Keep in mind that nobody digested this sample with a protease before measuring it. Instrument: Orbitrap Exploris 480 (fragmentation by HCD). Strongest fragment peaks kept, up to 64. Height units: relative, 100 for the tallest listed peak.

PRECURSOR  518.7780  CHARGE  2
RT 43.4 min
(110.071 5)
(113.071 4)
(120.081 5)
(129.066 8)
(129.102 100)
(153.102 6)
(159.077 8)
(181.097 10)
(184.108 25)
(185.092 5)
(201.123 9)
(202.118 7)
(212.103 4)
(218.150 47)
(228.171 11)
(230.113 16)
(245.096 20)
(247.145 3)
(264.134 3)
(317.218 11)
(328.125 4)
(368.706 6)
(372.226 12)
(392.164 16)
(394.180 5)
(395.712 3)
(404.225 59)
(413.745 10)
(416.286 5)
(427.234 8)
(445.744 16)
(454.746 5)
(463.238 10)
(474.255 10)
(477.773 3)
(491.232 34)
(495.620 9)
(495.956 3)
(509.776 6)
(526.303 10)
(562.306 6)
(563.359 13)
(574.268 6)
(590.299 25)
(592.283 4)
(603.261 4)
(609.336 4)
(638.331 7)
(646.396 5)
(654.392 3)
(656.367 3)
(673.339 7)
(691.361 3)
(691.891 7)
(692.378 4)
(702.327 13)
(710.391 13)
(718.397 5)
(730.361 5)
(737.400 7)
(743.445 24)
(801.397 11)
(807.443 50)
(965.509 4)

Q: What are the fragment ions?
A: [(404.225, "y7 2+"), (807.443, "y7"), (218.150, "y2"), (491.232, "int PM(+15.99)FV"), (590.299, "int PM(+15.99)FVV"), (743.445, "y7-CH4SO"), (245.096, "int PM(+15.99)"), (392.164, "int PM(+15.99)F"), (230.113, "b3"), (445.744, "y8-H2O 2+"), (710.391, "y6"), (563.359, "y5"), (702.327, "b7-H2O"), (372.226, "y7-CH4SO 2+"), (317.218, "y3"), (801.397, "b8-H2O"), (228.171, "int VK"), (474.255, "b9 2+"), (201.123, "y2-NH3"), (159.077, "int GT"), (129.066, "b2"), (202.118, "a3"), (509.776, "parent-H2O 2+"), (394.180, "int M(+15.99)FV"), (646.396, "y6-CH4SO"), (718.397, "int PM(+15.99)FVVK"), (416.286, "y4"), (454.746, "y8 2+"), (120.081, "immonium F"), (212.103, "b3-H2O"), (603.261, "b6-H2O"), (965.509, "y9"), (395.712, "y7-NH3 2+"), (247.145, "int FV")]

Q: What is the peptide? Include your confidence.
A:
* AGTPM(+15.99)FVVKA: high, 99%

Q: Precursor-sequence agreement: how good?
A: theoretical_mz=518.7784; error=-0.8 ppm.